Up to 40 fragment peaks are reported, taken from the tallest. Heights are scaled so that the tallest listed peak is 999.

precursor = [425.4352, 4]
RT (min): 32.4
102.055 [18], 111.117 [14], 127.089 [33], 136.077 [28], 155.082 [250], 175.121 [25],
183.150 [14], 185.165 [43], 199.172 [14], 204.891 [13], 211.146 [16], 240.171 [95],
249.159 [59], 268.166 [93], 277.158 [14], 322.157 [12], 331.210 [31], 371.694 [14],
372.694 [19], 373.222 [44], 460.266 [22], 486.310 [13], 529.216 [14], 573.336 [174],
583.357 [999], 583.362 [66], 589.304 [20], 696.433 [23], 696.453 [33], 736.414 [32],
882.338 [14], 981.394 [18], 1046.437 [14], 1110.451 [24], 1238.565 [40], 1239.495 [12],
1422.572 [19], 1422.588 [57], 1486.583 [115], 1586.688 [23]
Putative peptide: LVGGPM[Oxidation]DASVEEEGVR and a calcium ion in place of two protons (+37.947 Da), position not fixed by the fragments
How sure: low
Fragment annotation:
175.121 y1
331.210 y3
589.304 y5
1486.583 y14
882.338 b9
981.394 b10
1110.451 b11
1239.495 b12
1422.588 y14-CH4SO
185.165 a2
102.055 immonium E

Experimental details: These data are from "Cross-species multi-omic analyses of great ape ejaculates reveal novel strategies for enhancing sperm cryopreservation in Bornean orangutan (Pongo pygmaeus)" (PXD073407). Species listed for the study: Pan troglodytes and Pongo pygmaeus. Conditions of this sample: material: seminal plasma. Protein cleavage by trypsin. The experiment used Orbitrap Fusion as its mass spectrometer.